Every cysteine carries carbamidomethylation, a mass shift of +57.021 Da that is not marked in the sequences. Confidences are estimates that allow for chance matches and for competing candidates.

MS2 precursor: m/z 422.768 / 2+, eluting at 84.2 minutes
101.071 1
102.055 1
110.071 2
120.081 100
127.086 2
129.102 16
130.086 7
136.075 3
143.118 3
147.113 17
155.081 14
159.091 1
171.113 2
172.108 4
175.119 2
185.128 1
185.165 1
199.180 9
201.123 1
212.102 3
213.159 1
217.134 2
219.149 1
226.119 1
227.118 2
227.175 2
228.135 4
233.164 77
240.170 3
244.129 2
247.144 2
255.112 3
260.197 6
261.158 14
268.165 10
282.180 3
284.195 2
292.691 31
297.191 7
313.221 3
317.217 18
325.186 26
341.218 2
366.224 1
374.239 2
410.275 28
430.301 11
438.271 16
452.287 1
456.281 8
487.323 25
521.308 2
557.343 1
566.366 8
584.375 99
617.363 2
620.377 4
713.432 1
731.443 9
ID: IFPGLGLK
Est. probability: 0.99
Alternatives: -
Mods: none
Elemental formula: C42H69N9O9
Calculated mass: 843.5218 Da
Intensity explained: 81%
Organism: Cupriavidus metallidurans
Order taken from the database: none
Fragment matches: [(120.081, "immonium F"), (584.375, "y6"), (233.164, "a2"), (292.691, "y6(2+)"), (325.186, "int PGLG"), (487.323, "y5"), (317.217, "y3"), (147.113, "y1"), (438.271, "int PGLGL"), (129.102, "y1-H2O"), (261.158, "b2"), (155.081, "int PG"), (430.301, "y4"), (268.165, "int PGL"), (731.443, "y7"), (130.086, "y1-NH3"), (260.197, "y2"), (228.135, "int GLG"), (143.118, "int GL-CO"), (127.086, "int PG-CO"), (341.218, "int GLGL"), (171.113, "int GL"), (284.195, "int LGL"), (366.224, "y7(2+)")]

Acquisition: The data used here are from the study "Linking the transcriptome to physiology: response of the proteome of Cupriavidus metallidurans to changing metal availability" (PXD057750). Sample species: Cupriavidus metallidurans CH34. Conditions of this sample: medium: Tris-buffered mineral salt medium with sodium gluconate. Peptides were generated by digestion with trypsin. Mass spectrometer Orbitrap Exploris 480, fragmentation HCD.